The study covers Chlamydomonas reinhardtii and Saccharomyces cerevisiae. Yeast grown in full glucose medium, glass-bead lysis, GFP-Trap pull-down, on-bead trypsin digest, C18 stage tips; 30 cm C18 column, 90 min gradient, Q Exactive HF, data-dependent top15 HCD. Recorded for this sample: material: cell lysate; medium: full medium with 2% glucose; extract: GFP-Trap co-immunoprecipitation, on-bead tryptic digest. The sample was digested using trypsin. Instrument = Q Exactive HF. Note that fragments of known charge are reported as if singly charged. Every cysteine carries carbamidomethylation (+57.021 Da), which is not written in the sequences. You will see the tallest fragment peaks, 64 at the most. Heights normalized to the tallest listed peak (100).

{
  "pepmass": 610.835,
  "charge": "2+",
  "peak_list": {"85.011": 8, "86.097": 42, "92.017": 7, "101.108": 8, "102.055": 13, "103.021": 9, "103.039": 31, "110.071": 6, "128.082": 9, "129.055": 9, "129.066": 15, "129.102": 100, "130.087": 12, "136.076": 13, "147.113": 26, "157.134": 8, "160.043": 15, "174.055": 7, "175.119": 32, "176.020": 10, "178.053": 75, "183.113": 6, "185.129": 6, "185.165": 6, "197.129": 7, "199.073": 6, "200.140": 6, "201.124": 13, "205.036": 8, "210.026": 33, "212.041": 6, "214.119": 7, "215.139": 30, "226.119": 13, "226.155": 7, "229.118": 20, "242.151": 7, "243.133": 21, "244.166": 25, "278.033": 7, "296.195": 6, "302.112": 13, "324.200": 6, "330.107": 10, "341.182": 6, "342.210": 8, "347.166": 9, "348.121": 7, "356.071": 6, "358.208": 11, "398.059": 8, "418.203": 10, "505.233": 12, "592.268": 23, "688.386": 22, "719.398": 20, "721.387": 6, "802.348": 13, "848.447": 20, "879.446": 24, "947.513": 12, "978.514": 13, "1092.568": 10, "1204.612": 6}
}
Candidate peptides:
#1 KNVSASYINPK, probability 99%
Modifications: none | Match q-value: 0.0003 | Protein: Ubiquitin carboxyl-terminal hydrolase 10 (UBP10, P53874) | Position in protein: 428-438 | Organism: Saccharomyces cerevisiae | Measured neutral mass: 1219.655 Da
Annotated peaks:
147.113: y1 +K
244.166: y2 +P
358.208: y3 +N
721.387: y6 +SYI
879.446: y8 +SA
978.514: y9 +V
1092.568: y10 +N
342.210: b3 +KNV
129.102: y1-H2O
130.087: y1-NH3
226.155: y2-H2O
341.182: y3-NH3
226.119: b2-NH3
324.200: b3-H2O
101.108: a1
86.097: immonium L/I
136.076: immonium Y